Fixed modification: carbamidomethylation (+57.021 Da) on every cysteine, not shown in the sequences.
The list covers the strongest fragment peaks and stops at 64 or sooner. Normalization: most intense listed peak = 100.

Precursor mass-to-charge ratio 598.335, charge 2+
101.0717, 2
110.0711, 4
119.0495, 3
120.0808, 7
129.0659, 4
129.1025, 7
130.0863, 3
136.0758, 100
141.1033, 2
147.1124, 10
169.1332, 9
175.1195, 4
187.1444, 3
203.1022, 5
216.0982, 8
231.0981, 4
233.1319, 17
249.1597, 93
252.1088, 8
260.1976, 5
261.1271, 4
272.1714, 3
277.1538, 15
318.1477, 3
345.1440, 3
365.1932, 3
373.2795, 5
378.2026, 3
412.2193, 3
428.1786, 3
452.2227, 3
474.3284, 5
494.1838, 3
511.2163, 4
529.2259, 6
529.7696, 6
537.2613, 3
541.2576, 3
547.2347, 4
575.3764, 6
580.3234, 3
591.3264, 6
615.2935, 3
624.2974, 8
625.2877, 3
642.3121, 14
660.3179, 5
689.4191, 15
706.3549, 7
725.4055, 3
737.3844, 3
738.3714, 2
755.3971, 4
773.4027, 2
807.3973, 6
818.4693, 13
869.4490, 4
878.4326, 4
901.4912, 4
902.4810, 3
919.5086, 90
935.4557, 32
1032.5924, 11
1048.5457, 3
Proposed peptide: YITENTTLLK [firm]
Modified residues: none; Measured neutral mass: 1194.655 Da; Order not shown by the fragments: none
Peak identities: 147.1124: y1, 260.1976: y2, 373.2795: y3, 474.3284: y4, 575.3764: y5, 689.4191: y6, 818.4693: y7, 919.5086: y8, 1032.5924: y9, 277.1538: b2, 378.2026: b3, 129.1025: y1-H2O, 130.0863: y1-NH3, 901.4912: y8-H2O, 902.4810: y8-NH3, 249.1597: a2, 203.1022: internal-TT, 216.0982: internal-NT, 231.0981: internal-TE, 136.0758: imm. Y

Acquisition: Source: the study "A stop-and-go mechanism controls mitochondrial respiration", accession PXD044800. The sample originates from Saccharomyces cerevisiae. Experimental condition: material: mitochondria. Proteolysis was carried out with trypsin. Instrument for these spectra: Orbitrap Exploris 480.